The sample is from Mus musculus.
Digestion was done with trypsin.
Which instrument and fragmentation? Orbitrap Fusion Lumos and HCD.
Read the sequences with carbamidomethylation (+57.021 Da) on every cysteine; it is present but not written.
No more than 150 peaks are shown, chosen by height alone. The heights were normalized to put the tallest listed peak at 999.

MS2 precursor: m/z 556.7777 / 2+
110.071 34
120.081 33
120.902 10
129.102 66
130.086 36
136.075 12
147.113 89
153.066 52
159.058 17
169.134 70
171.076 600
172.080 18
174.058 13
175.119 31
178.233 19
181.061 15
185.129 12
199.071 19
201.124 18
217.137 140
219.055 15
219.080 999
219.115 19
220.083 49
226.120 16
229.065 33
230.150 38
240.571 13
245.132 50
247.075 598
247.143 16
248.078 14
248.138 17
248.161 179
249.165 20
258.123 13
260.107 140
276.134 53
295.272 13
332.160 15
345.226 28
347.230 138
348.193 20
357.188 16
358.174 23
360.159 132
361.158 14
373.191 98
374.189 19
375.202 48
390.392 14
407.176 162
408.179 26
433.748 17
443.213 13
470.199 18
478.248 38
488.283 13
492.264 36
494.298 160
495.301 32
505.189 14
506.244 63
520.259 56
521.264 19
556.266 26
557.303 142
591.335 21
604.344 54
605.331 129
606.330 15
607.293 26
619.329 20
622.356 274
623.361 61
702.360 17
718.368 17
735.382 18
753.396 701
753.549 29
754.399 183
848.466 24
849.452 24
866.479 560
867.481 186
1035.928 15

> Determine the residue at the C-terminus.
Residue: lysine (K).

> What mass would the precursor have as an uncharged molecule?
1111.541 Da; that is (m/z − 1.00728) times 2.

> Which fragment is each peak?
120.081: F immonium; 129.102: y1-H2O; 130.086: y1-NH3; 147.113: y1; 201.124: int VT; 217.137: int ML-CO; 219.080: a2; 220.083: a2 M+1; 229.065: b2-H2O; 230.150: y2-H2O; 245.132: int ML; 247.075: b2; 247.143: int FV; 248.078: b2 M+1; 248.138: int QF-CO; 248.161: y2; 249.165: y2 M+1; 260.107: int MQ; 276.134: int QF; 347.230: y3; 348.193: int FVT; 360.159: b3; 373.191: int LMQ; 375.202: int QFV; 407.176: int MQF; 408.179: int MQF M+1; 433.748: y7²⁺; 494.298: y4; 495.301: y4 M+1; 506.244: int MQFV; 520.259: int LMQF; 521.264: int LMQF M+1; 604.344: y5-H2O; 605.331: y5-NH3; 606.330: y5-NH3 M+1; 622.356: y5; 623.361: y5 M+1; 735.382: y6-H2O; 753.396: y6; 754.399: y6 M+1; 848.466: y7-H2O; 849.452: y7-NH3; 866.479: y7; 867.481: y7 M+1

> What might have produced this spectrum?
DMLMQFVTK
Confidence in the match: high